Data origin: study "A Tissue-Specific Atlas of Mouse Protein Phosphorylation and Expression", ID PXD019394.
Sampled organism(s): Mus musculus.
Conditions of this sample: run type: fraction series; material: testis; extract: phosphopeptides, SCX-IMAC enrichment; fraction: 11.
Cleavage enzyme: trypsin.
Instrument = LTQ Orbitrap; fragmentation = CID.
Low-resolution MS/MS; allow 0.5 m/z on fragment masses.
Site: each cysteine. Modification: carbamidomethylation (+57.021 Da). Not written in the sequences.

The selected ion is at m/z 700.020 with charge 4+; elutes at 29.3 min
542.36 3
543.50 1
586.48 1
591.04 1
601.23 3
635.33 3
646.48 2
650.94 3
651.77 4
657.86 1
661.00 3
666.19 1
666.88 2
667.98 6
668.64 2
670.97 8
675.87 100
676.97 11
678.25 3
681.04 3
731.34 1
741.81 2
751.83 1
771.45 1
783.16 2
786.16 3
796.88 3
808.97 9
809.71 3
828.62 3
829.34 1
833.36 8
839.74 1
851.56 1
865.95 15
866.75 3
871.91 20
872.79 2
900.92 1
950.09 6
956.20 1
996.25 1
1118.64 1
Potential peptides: {"ALEKQEAES[Phospho]DS[Phospho]EDEDEEEDVGKR": "90%"}
Modifications: phosphorylation on S9 and phosphorylation on S11
Molecular formula: C104H167N29O57P2
Calculated mass: 2796.0536 Da
Explained intensity: 59%
Cleavages seen: 5 of 22
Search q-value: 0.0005
Neutral mass: 2796.051 Da
Stretches of unproven order: A1-L2, E3-E8, S9-D10, S11-E12, E14-R23
Annotation:
542.36 3 unassigned
543.50 1 unassigned
586.48 1 unassigned
591.04 1 unassigned
601.23 3 unassigned
635.33 3 unassigned
646.48 2 unassigned
650.94 3 unassigned
651.77 4 unassigned
657.86 1 unassigned
661.00 3 y11++
666.19 1 unassigned
666.88 2 unassigned
667.98 6 unassigned
668.64 2 unassigned
670.97 8 y16-H2O+++ or y16-NH3+++
675.87 100 precursor-H3PO4++++
676.97 11 unassigned
678.25 3 unassigned
681.04 3 unassigned
731.34 1 unassigned
741.81 2 unassigned
751.83 1 unassigned
771.45 1 unassigned
783.16 2 unassigned
786.16 3 unassigned
796.88 3 b13++
808.97 9 y13++
809.71 3 unassigned
828.62 3 unassigned
829.34 1 unassigned
833.36 8 unassigned
839.74 1 unassigned
851.56 1 unassigned
865.95 15 unassigned
866.75 3 unassigned
871.91 20 y21+++
872.79 2 unassigned
900.92 1 unassigned
950.09 6 y15++
956.20 1 unassigned
996.25 1 unassigned
1118.64 1 unassigned